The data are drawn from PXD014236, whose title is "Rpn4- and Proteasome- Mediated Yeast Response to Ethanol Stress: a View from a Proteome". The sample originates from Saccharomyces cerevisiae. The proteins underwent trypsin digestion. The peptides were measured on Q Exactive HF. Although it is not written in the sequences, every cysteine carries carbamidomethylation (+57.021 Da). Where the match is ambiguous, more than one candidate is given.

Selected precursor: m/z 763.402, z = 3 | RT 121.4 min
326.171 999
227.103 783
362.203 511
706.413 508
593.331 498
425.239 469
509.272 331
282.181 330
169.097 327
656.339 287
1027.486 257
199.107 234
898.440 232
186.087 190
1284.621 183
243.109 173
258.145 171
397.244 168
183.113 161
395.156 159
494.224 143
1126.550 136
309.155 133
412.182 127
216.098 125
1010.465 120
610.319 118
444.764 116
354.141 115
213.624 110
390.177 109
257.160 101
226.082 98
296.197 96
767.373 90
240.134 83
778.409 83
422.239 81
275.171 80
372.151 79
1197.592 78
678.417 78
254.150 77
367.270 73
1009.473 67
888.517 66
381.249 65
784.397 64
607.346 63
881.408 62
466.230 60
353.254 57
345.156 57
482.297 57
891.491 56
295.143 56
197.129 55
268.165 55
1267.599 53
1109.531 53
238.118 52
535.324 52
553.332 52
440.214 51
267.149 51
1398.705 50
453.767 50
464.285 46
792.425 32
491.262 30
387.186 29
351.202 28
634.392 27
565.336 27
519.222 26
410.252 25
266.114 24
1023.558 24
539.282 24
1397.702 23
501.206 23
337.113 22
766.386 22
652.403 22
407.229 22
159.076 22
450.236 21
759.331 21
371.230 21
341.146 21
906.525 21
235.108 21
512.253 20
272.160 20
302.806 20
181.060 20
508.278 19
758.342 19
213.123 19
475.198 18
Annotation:
y(2) +QK 275.171
y(3) +S 362.203
y(4) +F 509.272
y(5) +F 656.339
y(6) +Q 784.397
y(7) +N 898.440
y(8) +E 1027.486
y(9) +V 1126.550
y(10) +A 1197.592
y(11) +S 1284.621
y(12) +I 1397.702
b(2) +AN 186.087
b(4) +PE 412.182
b(6) +VV 610.319
b(8) +PA 778.409
b(9) +I 891.491
y(2)-H2O 257.160
y(2)-NH3 258.145
y(4)-H2O 491.262
y(6)-H2O 766.386
y(6)-NH3 767.373
y(7)-NH3 881.408
y(8)-H2O 1009.473
y(8)-NH3 1010.465
y(9)-NH3 1109.531
y(11)-NH3 1267.599
b(3)-NH3 266.114
b(4)-NH3 395.156
b(5)-NH3 494.224
internal-ISA-H2O 254.150
internal-VPA 268.165
internal-ISA 272.160
internal-PAI 282.181
internal-VVP 296.197
internal-PEV 326.171
internal-NPE 341.146
internal-ENQ-H2O 354.141
internal-ISAV 371.230
internal-ENQ 372.151
internal-VPAI 381.249
internal-SAVE 387.186
internal-NQF 390.177
internal-PEVV 425.239
internal-NPEV 440.214
internal-PAIIS 482.297
internal-ENQF 519.222
internal-PAIISA 553.332
internal-PEVVPA 593.331
Candidate sequences: {"ANPEVVPAIISAVENQFFSQK": 0.99}
Modifications: none | Elemental formula: C104H162N26O32 | Calculated monoisotopic mass: 2287.1848 Da | Share of listed intensity explained: 61% | Bonds covered: 15 of 20 | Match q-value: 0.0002 | Measured neutral mass: 2287.184 Da | Specificity: one end was not made by the enzyme | Stretches of unproven order: A1-N2, P3-E4, P7-A8, Q20-K21